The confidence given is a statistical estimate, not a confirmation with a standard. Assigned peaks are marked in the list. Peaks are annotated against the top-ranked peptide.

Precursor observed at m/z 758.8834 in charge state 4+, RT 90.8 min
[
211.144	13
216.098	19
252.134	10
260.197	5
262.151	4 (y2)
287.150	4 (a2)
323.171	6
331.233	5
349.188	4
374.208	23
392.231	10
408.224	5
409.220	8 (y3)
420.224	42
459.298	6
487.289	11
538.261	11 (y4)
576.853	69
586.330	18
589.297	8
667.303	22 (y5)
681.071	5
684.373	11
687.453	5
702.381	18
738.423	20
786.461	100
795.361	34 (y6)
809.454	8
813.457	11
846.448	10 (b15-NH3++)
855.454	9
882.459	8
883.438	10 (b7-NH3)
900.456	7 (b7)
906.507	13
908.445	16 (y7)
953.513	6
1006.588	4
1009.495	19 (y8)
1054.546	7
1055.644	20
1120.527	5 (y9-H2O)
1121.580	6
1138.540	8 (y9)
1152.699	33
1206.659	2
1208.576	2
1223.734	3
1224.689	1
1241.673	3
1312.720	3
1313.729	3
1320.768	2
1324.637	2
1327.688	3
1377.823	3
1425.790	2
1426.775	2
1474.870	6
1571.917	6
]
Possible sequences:
1. QWTDKQLPNKAVEVAWETLQEEFSR, probable
PTMs: none | Chemical formula: C136H206N36O43 | Calculated monoisotopic mass: 3031.5039 Da | Intensity explained: 21% | Bonds covered: 9 of 24

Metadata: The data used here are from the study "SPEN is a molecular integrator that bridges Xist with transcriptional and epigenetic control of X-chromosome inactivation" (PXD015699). The analysed material came from Mus musculus. The sample: material: nuclear extract; extract: GFP-trap immunoprecipitate. Digestion of the proteins employed trypsin. Instrument and fragmentation method: Q Exactive HF-X, HCD.